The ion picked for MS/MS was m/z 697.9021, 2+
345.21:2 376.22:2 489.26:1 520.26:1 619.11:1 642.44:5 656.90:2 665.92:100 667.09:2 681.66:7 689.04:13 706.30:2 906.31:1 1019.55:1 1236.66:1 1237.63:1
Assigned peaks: {"376.22": "y_1 +K[+229.1629]", "489.26": "y_2 +L", "706.30": "b_4", "906.31": "b_6 +LS", "1019.55": "b_7 +L", "689.04": "precursor-18^2"}
Best candidate: [+229.1629]-DVM[+15.9949]DLSLK[+229.1629]
Conf.: high
Modifications: a TMT 6/10/11-plex tag on the N-terminus, oxidation on M3 and a TMT 6/10/11-plex tag on K8
Calculated monoisotopic mass: 1393.7892 Da
Share of listed intensity explained: 15%
Bond coverage: 3 of 7
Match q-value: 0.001
Species: Mus musculus
Order not shown by the fragments: D1-D4, L5-S6

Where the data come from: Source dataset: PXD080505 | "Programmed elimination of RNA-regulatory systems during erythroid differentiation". The study's record names Homo sapiens and Mus musculus. Sample details: material: sorted blood reticulocytes; method: TMT multiplexed, SPS-MS3 with FAIMS; fraction: BPRP fraction 04. The proteins had been digested by trypsin. Fragmentation | CID. MS2 resolution: low (0.5 m/z tolerance).